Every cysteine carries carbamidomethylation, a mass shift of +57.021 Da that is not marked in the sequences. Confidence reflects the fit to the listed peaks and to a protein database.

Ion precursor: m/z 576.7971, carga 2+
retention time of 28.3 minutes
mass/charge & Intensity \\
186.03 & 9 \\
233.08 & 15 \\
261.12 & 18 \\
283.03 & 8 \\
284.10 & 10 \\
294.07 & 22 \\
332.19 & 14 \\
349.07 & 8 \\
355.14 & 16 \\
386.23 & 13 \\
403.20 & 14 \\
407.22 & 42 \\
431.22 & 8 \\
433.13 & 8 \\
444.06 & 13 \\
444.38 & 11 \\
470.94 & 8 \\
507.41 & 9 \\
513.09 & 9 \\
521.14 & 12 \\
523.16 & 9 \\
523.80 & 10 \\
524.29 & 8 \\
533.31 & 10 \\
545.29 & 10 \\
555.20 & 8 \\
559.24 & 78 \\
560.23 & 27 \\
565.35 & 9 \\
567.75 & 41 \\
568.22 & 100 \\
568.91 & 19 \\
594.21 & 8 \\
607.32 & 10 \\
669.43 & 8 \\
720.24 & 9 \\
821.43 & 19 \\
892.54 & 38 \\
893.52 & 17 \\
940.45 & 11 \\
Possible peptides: {"M[Oxidation]IATLSSGQTK": "99%"}
Chemical formula: C47H85N13O18S
Calculated mass: 1151.5856 Da
Explained intensity: 35%
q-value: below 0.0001
Source protein: Uncharacterized protein (AB1Y20_004048, A0AB34J6B8)
Neutral mass: 1151.580 Da
Stretches of unproven order: M1-I2, T4-L5, S6-K11
Identified fragments:
mz,ion
233.08,a2
261.12,b2
332.19,b3
433.13,b4 or y4
568.22,p-H2O^2
607.32,y6
720.24,b7 or y7
821.43,y8
892.54,y9
893.52,y9 13C

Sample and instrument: Taxon: Prymnesium parvum. Recorded for this sample: strain: 12B1; material: lyophilized cell pellet; extract: tryptic peptides (urea/SDS lysate). Digested with trypsin. Precursors were fragmented using CID; instrument: Orbitrap Fusion. Expect fragment mass errors of up to 0.5 m/z.